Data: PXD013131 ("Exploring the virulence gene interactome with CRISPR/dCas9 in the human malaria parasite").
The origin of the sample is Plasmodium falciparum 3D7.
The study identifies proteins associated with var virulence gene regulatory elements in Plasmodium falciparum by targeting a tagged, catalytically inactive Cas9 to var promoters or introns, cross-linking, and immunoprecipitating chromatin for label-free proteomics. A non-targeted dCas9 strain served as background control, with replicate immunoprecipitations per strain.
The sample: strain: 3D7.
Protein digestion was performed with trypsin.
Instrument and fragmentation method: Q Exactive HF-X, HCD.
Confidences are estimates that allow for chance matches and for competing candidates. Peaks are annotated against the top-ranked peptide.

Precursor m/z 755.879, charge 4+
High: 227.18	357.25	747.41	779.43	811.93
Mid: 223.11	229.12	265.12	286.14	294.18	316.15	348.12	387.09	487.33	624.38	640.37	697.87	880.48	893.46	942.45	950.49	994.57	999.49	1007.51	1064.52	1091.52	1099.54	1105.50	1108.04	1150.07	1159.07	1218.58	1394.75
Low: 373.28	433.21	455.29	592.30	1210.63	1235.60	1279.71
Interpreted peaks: 373.28 = y3; 487.33 = y4; 624.38 = y5; 1279.71 = y11; 640.37 = y11^2; 1394.75 = y12; 697.87 = y12^2; 747.41 = y13^2; 811.93 = y14^2; 950.49 = y16^2; 1064.52 = y18^2; 1108.04 = y19^2; 227.18 = b2; 455.29 = b4; 893.46 = b8; 1007.51 = b9; 1235.60 = b11; 1099.54 = y19-17^2; 1150.07 = y20-17^2; 1218.58 = b11-17; 1105.50 = b19-17^2; 229.12 = internal LD; 265.12 = internal YT; 316.15 = internal LDS
First choice: LLLDSYTSNNNYEVDENNKGIHNLLK
Estimated probability: 99%
Next best: n/a
Formula: C131H206N36O46; Intensity explained: 66%; Source protein: Uncharacterized protein (PF3D7_1135400, Q8II11); Protein positions: 148-173; Taxon: Plasmodium falciparum